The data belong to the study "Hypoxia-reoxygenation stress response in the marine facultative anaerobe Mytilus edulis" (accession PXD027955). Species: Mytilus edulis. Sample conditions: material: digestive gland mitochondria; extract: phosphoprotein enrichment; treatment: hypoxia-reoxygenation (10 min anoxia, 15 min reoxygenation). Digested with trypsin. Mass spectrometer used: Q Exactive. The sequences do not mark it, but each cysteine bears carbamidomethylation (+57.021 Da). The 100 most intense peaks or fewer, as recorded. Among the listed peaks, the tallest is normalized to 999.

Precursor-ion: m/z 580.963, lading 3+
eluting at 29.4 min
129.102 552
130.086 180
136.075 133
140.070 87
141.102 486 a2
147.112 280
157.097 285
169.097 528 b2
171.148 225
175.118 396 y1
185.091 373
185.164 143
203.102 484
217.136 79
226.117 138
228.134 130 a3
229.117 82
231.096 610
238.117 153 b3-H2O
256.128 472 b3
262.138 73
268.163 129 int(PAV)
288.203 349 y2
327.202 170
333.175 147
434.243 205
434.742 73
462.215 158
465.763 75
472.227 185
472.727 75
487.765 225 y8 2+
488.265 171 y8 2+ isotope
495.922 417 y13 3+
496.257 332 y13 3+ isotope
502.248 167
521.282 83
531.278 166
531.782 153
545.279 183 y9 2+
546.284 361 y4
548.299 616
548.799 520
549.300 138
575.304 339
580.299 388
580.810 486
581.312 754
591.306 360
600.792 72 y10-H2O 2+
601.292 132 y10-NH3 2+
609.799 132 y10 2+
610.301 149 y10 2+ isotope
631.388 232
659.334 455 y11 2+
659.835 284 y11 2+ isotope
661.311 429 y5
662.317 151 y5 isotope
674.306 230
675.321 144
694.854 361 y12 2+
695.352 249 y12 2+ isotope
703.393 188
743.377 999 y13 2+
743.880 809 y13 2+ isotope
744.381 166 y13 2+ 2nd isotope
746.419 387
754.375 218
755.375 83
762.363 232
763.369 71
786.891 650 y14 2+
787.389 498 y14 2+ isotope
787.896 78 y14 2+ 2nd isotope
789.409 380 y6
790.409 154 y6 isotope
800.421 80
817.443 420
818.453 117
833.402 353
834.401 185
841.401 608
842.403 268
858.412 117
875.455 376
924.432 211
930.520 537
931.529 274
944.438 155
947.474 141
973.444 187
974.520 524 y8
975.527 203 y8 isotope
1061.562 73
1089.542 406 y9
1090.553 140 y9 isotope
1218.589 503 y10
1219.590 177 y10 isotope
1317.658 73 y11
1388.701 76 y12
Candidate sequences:
- APSPAVEDGKKDEELR 99%
Mods: none | Calculated mass: 1739.8690 Da | Share of listed intensity explained: 46% | Cleavages seen: 12 of 15 | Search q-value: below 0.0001 | Taxon: Mytilus edulis | Measured neutral mass: 1739.867 Da